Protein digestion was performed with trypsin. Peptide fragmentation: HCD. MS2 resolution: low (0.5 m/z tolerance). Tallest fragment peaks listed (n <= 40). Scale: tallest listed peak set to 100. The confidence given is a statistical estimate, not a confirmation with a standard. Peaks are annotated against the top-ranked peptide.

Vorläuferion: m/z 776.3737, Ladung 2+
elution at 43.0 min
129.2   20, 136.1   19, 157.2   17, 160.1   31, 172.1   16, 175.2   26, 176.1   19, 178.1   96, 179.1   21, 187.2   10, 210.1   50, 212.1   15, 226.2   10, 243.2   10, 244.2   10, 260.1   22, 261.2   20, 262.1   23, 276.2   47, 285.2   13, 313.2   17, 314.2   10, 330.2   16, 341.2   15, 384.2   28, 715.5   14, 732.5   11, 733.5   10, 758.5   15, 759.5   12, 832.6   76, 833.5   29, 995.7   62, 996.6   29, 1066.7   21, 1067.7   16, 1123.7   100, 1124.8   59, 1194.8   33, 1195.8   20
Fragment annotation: 129.2 (a_2); 136.1 (Imm-Y); 157.2 (b_2); 175.2 (y_1); 226.2 (b_3-H2O); 330.2 (a_4); 341.2 (b_4-NH3); 758.5 (y_6-NH3); 832.6 (y_7); 833.5 (y_7 13C); 995.7 (y_8); 996.6 (y_8 13C); 1066.7 (y_9); 1067.7 (y_9 13C); 1123.7 (y_10); 1124.8 (y_10 13C); 1194.8 (y_11); 1195.8 (y_11 13C)
Best candidate: VGSNAGAYGTE[Carbamidomethyl]ALER, unlikely; or VGSNAGAYGTEALE[Carbamidomethyl]R, unlikely
Localization is not certain.
Observed mass: 1550.733 Da